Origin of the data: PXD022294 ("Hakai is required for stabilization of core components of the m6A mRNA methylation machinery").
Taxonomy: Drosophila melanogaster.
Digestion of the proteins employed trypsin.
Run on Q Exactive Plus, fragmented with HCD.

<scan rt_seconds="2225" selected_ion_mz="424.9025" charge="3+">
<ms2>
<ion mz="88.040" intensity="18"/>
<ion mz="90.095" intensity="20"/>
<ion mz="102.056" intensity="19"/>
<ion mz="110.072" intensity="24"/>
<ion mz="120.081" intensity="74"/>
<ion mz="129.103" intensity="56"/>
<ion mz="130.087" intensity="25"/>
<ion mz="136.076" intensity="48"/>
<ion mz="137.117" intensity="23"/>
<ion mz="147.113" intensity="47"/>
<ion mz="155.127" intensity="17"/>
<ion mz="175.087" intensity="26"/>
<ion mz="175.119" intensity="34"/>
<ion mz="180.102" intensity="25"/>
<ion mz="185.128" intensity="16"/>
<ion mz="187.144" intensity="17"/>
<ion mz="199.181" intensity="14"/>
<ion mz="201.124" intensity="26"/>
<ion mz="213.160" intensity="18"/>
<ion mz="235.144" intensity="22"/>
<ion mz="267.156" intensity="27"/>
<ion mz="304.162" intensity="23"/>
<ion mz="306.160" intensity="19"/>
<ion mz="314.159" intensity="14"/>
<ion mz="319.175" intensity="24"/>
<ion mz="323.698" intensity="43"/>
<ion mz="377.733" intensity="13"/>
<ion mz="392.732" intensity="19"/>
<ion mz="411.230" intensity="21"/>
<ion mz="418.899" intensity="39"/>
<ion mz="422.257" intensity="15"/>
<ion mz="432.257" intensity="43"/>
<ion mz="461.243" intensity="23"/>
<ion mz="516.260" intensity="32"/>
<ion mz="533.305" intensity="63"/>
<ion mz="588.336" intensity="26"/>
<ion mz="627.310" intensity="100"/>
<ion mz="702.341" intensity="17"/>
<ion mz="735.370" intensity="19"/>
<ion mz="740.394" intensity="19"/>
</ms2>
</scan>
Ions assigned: {"y1": 175.119, "y2": 304.162, "y3": 432.257, "y4": 533.305, "y4(2+)": 267.156, "y5(2+)": 323.698, "b5": 627.310, "b5(2+)": 314.159, "b6": 740.394, "parent-18(3+)": 418.899, "D immonium": 88.040, "E immonium": 102.056}
Top candidate: [Acetyl]-ARELDITKER
Match confidence: speculative, 30%
Alternatives: none of these [fair, 70%]